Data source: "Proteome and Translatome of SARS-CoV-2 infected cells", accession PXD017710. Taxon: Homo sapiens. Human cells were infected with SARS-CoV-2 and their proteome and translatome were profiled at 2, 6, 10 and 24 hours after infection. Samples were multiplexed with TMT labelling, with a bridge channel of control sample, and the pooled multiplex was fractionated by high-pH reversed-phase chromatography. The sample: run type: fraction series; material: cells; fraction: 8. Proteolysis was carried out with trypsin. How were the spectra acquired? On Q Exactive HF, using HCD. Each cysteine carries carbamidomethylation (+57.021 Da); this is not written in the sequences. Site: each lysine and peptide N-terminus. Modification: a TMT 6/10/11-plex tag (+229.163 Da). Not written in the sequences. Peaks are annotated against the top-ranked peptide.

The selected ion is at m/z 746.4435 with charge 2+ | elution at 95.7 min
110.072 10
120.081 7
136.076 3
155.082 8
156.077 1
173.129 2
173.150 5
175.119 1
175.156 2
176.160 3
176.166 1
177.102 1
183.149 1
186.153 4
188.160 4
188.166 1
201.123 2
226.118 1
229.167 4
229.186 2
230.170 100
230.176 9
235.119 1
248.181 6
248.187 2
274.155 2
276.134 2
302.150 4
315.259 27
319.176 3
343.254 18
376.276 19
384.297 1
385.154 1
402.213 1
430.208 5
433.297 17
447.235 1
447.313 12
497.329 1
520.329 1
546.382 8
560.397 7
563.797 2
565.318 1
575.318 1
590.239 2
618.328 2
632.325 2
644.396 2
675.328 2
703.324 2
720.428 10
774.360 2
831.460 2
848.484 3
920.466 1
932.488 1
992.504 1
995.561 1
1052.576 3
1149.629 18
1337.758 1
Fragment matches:
ion	m/z
y1 +K	376.28
y2 +A	447.31
y3 +L	560.40
y4 +C	720.43
y5 +Q	848.48
y6 +F	995.56
y7 +G	1052.58
y8 +P	1149.63
y8(2+)	575.32
b1 +I	343.25
b3 +PG	497.33
b4 +F	644.40
b6 +QC	932.49
y5-17	831.46
a1	315.26
internal PGF	302.15
internal PGFQ	430.21
internal PGFQC	590.24
internal PGFQCL	703.32
immonium F	120.08
whole tag	230.17
Match: IPGFQCLAK
Reliability: 99%
Mods: only the fixed ones
Chemical formula: C63[13C]8H116N14[15N]2O16S
Intensity explained: 66%
Protein match: Serine hydrolase RBBP9 (RBBP9, O75884)
Position in protein: 34-42
Species: Homo sapiens
Observed mass: 1490.872 Da